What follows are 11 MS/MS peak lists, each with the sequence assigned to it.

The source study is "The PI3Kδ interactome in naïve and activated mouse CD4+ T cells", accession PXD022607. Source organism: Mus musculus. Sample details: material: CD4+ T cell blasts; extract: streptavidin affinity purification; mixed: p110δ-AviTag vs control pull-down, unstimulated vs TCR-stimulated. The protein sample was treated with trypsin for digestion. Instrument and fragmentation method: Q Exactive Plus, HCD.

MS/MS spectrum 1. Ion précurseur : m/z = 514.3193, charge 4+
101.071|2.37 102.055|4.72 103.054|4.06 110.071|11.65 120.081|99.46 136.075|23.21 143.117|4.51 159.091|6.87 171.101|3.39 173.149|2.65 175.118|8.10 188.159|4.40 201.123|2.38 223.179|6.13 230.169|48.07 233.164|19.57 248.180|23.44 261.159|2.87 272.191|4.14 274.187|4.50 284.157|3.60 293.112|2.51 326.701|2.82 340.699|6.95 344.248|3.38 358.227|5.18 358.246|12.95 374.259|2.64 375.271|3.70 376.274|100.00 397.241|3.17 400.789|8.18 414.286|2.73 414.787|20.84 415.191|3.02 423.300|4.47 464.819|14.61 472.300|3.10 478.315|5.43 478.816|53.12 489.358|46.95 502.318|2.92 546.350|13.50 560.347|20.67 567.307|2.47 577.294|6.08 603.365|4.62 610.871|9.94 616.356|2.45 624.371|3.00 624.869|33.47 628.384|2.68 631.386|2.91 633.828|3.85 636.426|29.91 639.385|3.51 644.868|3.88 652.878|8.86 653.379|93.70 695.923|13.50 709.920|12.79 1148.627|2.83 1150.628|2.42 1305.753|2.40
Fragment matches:
376.274  y1
489.358  y2
636.426  y3
358.227  b1
358.246  b2++
414.787  b3++
478.816  b4++
560.347  b5++
624.869  b6++
1305.753  b7
653.379  b7++
709.920  b8++
616.356  b6-NH3++
644.868  b7-NH3++
233.164  int. IF-CO
261.159  int. IF
293.112  int. YE
101.071  imm(Q)
102.055  imm(E)
120.081  imm(F)
136.075  imm(Y)
230.169  intact tag
Top candidate: (tmt)-QK(tmt)LQYEGIFIK(tmt)
Assignment confidence: 0.99
PTMs: a TMT 6/10/11-plex tag on the N-terminus, a TMT 6/10/11-plex tag on K2 and a TMT 6/10/11-plex tag on K11
Bonds covered: 10 of 10

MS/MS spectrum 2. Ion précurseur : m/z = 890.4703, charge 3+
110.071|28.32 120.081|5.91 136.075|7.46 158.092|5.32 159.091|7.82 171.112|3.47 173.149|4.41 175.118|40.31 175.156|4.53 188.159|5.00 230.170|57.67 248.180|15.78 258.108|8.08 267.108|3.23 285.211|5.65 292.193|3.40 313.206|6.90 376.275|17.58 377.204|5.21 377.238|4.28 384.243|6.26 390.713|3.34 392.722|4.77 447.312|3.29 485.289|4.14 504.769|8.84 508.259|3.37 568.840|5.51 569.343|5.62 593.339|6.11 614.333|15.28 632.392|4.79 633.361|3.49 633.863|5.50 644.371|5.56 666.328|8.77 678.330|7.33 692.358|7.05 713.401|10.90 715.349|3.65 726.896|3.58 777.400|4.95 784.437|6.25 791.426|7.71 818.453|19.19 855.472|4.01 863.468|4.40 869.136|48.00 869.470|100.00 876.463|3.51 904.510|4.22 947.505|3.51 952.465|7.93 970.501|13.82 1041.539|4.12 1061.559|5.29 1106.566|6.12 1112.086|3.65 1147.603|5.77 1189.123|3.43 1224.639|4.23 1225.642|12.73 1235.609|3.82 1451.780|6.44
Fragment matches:
175.118  y1
593.339  y5
568.840  y7++
633.361  y8++
1451.780  y10
818.453  y12++
377.204  b1
678.330  b4
777.400  b5
158.092  y1-NH3
384.243  b2-CH4SO
485.289  b3-CH4SO
614.333  b4-CH4SO
713.401  b5-CH4SO
784.437  b6-CH4SO
855.472  b7-CH4SO
970.501  b8-CH4SO
1041.539  b9-CH4SO
869.136  parent-CH4SO+++
136.075  imm(Y)
159.091  imm(W)
230.170  intact tag
569.343  y7++ 13C
869.470  parent-CH4SO+++ 13C
Top candidate: (tmt)-M(ox)ATEVAADALGEEWK(tmt)GYVVR
Assignment confidence: 0.90
PTMs: a TMT 6/10/11-plex tag on the N-terminus, oxidation on M1 and a TMT 6/10/11-plex tag on K15
Bonds covered: 9 of 19

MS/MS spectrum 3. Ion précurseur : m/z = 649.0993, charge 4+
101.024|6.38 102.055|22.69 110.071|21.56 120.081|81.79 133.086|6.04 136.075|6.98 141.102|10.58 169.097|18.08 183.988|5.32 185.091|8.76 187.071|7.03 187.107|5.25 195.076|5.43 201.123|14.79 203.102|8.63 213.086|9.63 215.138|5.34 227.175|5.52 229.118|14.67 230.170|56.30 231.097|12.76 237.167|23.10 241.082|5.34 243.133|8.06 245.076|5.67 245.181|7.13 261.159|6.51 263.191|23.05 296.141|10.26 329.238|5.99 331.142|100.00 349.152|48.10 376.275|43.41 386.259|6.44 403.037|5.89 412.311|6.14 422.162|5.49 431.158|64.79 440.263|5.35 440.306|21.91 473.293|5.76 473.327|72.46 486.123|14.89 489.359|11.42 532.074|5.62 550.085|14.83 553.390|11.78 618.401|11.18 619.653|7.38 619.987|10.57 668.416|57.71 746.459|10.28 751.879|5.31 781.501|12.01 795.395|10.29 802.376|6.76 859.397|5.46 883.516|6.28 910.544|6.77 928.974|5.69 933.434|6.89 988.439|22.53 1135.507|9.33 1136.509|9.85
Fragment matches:
376.275  y1
473.327  y2
237.167  y2++
329.238  b1
802.376  b5
859.397  b6
988.439  b7
1135.507  b8
102.055  imm(E)
120.081  imm(F)
230.170  intact tag
1136.509  b8 13C
Top candidate: (tmt)-VEDNDGEFLLIEAADFLPK(tmt)
Assignment confidence: 0.90
PTMs: a TMT 6/10/11-plex tag on the N-terminus and a TMT 6/10/11-plex tag on K19
Bonds covered: 7 of 18

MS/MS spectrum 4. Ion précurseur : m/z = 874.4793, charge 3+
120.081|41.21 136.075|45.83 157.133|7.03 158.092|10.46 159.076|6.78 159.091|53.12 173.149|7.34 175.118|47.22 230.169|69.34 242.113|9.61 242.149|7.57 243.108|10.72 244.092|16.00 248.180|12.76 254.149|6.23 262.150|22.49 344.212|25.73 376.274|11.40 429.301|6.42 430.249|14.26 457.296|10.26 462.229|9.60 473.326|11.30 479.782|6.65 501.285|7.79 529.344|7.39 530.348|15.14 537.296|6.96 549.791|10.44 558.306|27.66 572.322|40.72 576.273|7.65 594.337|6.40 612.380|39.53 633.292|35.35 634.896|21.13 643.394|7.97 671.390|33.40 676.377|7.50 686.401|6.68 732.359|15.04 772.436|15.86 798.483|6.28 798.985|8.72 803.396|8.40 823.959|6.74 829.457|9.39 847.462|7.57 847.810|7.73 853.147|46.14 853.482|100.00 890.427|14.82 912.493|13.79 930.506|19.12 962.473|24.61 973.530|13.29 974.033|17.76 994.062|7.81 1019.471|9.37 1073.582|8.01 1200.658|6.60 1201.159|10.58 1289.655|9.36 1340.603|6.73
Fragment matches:
175.118  y1
529.344  y5
676.377  y6
344.212  b1
457.296  b2
572.322  b3
962.473  b6
1289.655  b9
823.959  b10++
973.530  b13++
158.092  y1-NH3
612.380  y6-CH4SO
772.436  y12-NH3++
429.301  a2
853.147  parent-CH4SO+++
242.149  int. GIA
120.081  imm(F)
230.169  intact tag
853.482  parent-CH4SO+++ 13C
974.033  b13++ 13C
Top candidate: (tmt)-NLDFQDVLDK(tmt)LADM(ox)GIAIR
Assignment confidence: 0.99
PTMs: a TMT 6/10/11-plex tag on the N-terminus, a TMT 6/10/11-plex tag on K10 and oxidation on M14
Bonds covered: 9 of 18

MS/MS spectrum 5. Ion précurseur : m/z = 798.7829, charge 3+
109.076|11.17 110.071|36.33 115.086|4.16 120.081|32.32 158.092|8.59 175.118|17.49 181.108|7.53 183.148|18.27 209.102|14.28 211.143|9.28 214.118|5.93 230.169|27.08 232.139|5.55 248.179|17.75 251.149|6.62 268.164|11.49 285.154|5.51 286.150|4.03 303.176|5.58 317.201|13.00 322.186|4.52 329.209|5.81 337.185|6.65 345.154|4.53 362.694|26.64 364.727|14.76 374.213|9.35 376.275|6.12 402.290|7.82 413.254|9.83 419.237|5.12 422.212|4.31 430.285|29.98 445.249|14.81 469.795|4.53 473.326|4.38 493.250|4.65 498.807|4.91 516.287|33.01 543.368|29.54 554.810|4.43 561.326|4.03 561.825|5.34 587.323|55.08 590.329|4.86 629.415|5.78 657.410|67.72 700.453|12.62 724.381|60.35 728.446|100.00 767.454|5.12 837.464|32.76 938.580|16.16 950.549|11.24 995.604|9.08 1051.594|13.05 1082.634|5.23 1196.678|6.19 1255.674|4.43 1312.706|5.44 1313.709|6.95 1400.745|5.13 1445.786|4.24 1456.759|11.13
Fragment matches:
175.118  y1
232.139  y2
303.176  y3
374.213  y4
445.249  y5
516.287  y6
587.323  y7
724.381  y8
362.694  y8++
837.464  y9
419.237  y9++
950.549  y10
1051.594  y11
1255.674  y13
1312.706  y14
1456.759  y16
317.201  b1
430.285  b2
543.368  b3
657.410  b4
728.446  b5
938.580  b7
995.604  b8
1082.634  b9
1196.678  b11
158.092  y1-NH3
286.150  y3-NH3
402.290  a2
629.415  a4
700.453  a5
181.108  int. HA-CO
183.148  int. PL-CO
209.102  int. HA
211.143  int. PL
214.118  int. AAA
251.149  int. LH
268.164  int. PLG
285.154  int. AAAA
322.186  int. LHA
110.071  imm(H)
120.081  imm(F)
230.169  intact tag
1313.709  y14 13C
Top candidate: (tmt)-SLLNAPLGSGGFTLLHAAAAAGR
Assignment confidence: 0.99
PTMs: a TMT 6/10/11-plex tag on the N-terminus
Bonds covered: 21 of 22

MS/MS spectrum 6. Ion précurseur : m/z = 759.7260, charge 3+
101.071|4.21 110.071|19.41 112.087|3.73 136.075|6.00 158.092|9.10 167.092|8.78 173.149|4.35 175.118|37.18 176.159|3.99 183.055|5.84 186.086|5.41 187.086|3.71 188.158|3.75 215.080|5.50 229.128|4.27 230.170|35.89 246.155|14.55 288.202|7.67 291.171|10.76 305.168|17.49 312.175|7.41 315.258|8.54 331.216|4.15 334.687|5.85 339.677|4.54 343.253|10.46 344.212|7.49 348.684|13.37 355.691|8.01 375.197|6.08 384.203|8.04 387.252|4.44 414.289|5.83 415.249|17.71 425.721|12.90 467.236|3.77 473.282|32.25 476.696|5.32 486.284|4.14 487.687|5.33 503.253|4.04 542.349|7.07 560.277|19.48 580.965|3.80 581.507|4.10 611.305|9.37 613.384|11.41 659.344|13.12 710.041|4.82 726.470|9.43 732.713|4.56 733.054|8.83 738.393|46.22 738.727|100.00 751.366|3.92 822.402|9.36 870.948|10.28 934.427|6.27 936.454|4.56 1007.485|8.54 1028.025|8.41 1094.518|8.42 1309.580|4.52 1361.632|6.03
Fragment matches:
175.118  y1
473.282  y4
343.253  b1
414.289  b2
542.349  b3
613.384  b4
726.470  b5
158.092  y1-NH3
315.258  a1
738.393  parent-CH4SO+++
101.071  imm(Q)
110.071  imm(H)
112.087  imm(R-NH3)
230.170  intact tag
738.727  parent-CH4SO+++ 13C
Top candidate: (tmt)-LAQALHEM(ox)REQHDAQVR
Assignment confidence: 0.90
PTMs: a TMT 6/10/11-plex tag on the N-terminus and oxidation on M8
Bonds covered: 7 of 16

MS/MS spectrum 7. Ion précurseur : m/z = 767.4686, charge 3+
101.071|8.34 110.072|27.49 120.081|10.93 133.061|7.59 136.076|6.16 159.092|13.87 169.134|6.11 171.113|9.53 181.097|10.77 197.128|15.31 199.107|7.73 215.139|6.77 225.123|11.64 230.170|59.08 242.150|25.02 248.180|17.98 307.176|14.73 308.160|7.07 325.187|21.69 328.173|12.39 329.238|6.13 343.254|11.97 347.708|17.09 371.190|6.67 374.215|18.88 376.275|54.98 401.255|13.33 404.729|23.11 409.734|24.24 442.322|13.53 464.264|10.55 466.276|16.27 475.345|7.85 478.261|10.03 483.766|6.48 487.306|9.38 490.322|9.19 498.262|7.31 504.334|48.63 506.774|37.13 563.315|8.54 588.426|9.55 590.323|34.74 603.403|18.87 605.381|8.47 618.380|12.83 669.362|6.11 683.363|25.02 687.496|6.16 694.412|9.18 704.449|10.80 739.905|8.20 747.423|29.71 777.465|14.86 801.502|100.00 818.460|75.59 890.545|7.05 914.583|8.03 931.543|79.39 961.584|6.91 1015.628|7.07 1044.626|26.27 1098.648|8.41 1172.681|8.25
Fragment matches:
376.275  y1
504.334  y2
603.403  y3
704.449  y4
801.502  y5
401.255  y5++
914.583  y6
1015.628  y7
343.254  b1
490.322  b2
618.380  b3
747.423  b4
818.460  b5
931.543  b6
1044.626  b7
1172.681  b8
487.306  y2-NH3
171.113  int. PT-CO
181.097  int. PT-H2O
197.128  int. IT-H2O
199.107  int. PT
215.139  int. IT
242.150  int. IQ
101.071  imm(Q)
120.081  imm(F)
230.170  intact tag
Top candidate: (tmt)-IFQEALIQITLPTVQK(tmt)
Assignment confidence: 0.99
PTMs: a TMT 6/10/11-plex tag on the N-terminus and a TMT 6/10/11-plex tag on K16
Bonds covered: 15 of 15

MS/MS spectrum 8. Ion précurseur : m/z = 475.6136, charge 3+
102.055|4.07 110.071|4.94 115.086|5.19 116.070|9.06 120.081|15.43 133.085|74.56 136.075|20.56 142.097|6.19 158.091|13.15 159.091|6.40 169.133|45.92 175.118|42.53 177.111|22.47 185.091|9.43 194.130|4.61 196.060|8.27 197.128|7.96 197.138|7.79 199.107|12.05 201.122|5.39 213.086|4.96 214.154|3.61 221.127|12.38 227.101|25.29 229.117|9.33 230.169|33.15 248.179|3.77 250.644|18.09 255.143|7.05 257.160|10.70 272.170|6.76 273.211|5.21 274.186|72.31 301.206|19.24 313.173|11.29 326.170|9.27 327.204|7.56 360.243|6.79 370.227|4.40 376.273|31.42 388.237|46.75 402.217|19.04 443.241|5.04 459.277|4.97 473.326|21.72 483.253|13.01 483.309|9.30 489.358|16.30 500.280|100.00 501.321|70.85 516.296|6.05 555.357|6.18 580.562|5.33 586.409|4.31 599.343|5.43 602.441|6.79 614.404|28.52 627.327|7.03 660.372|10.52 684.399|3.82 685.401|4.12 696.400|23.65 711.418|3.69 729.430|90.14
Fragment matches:
175.118  y1
274.186  y2
500.280  y4
250.644  y4++
599.343  y5
696.400  y6
301.206  b1
388.237  b2
501.321  b3
614.404  b4
729.430  b5
158.091  y1-NH3
257.160  y2-NH3
483.253  y4-NH3
370.227  b2-H2O
483.309  b3-H2O
711.418  b5-H2O
273.211  a1
360.243  a2
473.326  a3
586.409  a4
169.133  int. PV-CO
185.091  int. DP-CO
197.128  int. PV
199.107  int. PE-CO
201.122  int. SL
213.086  int. DP
227.101  int. PE
229.117  int. LD
326.170  int. LDP
102.055  imm(E)
230.169  intact tag
Top candidate: (tmt)-ASLLDPVPEVR
Assignment confidence: 0.99
PTMs: a TMT 6/10/11-plex tag on the N-terminus
Bonds covered: 9 of 10

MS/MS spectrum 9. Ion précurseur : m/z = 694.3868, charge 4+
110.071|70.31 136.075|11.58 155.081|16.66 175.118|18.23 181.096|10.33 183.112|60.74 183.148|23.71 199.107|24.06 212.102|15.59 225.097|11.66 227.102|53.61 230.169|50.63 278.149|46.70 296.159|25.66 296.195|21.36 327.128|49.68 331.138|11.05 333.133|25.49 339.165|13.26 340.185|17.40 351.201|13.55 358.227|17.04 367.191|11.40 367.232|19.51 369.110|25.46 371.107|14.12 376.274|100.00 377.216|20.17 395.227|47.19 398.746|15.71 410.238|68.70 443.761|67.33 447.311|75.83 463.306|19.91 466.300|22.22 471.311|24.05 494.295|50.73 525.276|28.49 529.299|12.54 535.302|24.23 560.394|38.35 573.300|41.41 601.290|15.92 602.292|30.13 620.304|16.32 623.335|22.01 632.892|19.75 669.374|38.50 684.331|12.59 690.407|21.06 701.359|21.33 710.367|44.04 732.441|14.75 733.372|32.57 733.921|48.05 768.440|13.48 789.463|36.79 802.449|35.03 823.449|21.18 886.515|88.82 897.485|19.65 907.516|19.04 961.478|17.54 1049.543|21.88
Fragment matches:
175.118  y1
398.746  y4++
632.892  y8++
690.407  y9++
733.921  y10++
802.449  y11++
535.302  y11+++
907.516  y13++
358.227  b1
471.311  b2
733.372  b4
961.478  b6
669.374  b4-CH4SO
768.440  b5-CH4SO
897.485  b6-CH4SO
110.071  imm(H)
136.075  imm(Y)
230.169  intact tag
Top candidate: (tmt)-QLM(ox)DVEPIHSDILLETYK(tmt)R
Assignment confidence: 0.90
PTMs: a TMT 6/10/11-plex tag on the N-terminus, oxidation on M3 and a TMT 6/10/11-plex tag on K18
Bonds covered: 10 of 18

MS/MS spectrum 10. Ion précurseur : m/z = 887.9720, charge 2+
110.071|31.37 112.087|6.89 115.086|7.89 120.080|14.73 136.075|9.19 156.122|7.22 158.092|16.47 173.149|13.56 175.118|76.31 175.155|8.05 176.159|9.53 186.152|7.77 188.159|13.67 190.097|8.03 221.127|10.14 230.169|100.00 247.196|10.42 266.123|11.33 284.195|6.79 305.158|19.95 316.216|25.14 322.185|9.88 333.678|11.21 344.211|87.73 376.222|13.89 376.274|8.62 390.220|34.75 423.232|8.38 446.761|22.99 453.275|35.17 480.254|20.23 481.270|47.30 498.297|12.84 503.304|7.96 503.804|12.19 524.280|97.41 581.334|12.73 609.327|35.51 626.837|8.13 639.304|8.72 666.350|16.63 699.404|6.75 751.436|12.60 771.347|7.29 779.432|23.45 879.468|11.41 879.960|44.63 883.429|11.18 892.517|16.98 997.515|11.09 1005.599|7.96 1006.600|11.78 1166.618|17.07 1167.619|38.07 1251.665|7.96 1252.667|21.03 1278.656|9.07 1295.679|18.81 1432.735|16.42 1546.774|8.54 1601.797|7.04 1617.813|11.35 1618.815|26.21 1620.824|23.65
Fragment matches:
175.118  y1
322.185  y2
423.232  y3
524.280  y4
639.304  y5
883.429  y7
1166.618  y10
344.211  b1
481.270  b2
609.327  b3
666.350  b4
779.432  b5
892.517  b6
446.761  b6++
1005.599  b7
503.304  b7++
1251.665  b9
158.092  y1-NH3
305.158  y2-NH3
316.216  a1
453.275  a2
581.334  a3
751.436  a5
266.123  int. HQ
284.195  int. GLL
110.071  imm(H)
112.087  imm(R-NH3)
120.080  imm(F)
230.169  intact tag
Top candidate: (tmt)-NHQGLLLMDTTFR
Assignment confidence: 0.99
PTMs: a TMT 6/10/11-plex tag on the N-terminus
Bonds covered: 12 of 12

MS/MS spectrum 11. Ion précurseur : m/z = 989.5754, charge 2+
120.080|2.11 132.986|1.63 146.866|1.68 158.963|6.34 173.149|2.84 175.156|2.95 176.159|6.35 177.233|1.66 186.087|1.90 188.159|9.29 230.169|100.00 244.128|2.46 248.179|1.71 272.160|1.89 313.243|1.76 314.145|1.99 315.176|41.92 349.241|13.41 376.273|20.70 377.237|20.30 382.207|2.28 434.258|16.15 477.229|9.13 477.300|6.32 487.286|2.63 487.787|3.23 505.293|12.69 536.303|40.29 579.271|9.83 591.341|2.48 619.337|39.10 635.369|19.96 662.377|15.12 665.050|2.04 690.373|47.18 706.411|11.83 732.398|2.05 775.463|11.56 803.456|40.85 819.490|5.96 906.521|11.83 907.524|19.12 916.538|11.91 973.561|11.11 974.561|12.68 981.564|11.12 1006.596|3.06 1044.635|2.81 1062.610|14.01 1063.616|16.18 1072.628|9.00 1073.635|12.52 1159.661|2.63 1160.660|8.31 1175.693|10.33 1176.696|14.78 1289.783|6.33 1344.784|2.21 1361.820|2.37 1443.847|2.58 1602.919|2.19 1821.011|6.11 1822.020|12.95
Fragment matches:
376.273  y1
536.303  y2
635.369  y3
706.411  y4
819.490  y5
906.521  y6
1062.610  y8
1175.693  y9
377.237  b1
434.258  b2
505.293  b3
619.337  b4
690.373  b5
803.456  b6
916.538  b7
973.561  b8
1072.628  b9
1159.661  b10
487.286  b3-H2O
349.241  a1
477.300  a3
591.341  a4
662.377  a5
775.463  a6
1044.635  a9
186.087  int. AN
244.128  int. GVS
272.160  int. SLA
314.145  int. GANA
120.080  imm(F)
230.169  intact tag
974.561  b8 13C
1063.616  y8 13C
1176.696  y9 13C
Top candidate: (tmt)-FGANAILGVSLAVC(cam)K(tmt)
Assignment confidence: 0.99
PTMs: a TMT 6/10/11-plex tag on the N-terminus, carbamidomethylation on C14 and a TMT 6/10/11-plex tag on K15
Bonds covered: 14 of 14